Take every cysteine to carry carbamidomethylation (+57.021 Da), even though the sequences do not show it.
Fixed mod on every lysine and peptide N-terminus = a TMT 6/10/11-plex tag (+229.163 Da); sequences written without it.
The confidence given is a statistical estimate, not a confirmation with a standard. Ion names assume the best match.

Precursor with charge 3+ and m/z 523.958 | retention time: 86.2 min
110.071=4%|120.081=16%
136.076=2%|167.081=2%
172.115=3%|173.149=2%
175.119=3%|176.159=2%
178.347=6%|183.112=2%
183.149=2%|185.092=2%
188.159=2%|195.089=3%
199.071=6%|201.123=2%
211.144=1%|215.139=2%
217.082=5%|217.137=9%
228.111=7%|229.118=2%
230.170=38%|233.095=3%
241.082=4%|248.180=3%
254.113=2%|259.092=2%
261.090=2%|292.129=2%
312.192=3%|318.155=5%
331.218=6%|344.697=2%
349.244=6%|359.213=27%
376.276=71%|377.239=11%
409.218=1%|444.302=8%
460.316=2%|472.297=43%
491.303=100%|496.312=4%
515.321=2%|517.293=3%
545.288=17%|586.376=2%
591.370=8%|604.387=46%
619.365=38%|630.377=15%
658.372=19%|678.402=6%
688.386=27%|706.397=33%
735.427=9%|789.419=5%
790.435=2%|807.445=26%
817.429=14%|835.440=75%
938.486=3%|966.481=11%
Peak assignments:
y_2: 491.303
b_5: 835.440
y_1: 376.276
y_3: 604.387
b_2: 472.297
b_3: 619.365
tag ion: 230.170
b_4: 706.397
b_1: 359.213
b_4-H2O: 688.386
a_5: 807.445
F immonium: 120.081
b_5-H2O: 817.429
b_6: 966.481
y_4: 735.427
a_2: 444.302
a_3: 591.370
int. SE-H2O: 199.071
a_4: 678.402
a_1: 331.218
int. SE: 217.082
a_6: 938.486
int. EM-CO: 233.095
int. EM: 261.090
int. LD-CO: 201.123
int. LD: 229.118
y_3-H2O: 586.376
Proposed sequence: ELFSEMLDK
Chance of being right: 0.99
PTMs: only the fixed ones
Formula: C65[13C]8H118N12[15N]2O21S
Explained intensity: 80%
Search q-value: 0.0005
Residues whose order the peaks leave open: none

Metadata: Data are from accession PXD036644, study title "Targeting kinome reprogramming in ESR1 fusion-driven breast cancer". The study covers Homo sapiens and Mus musculus. Enzymatic digestion was performed using trypsin. Peptides were fragmented with HCD and the spectra were recorded on LTQ Orbitrap.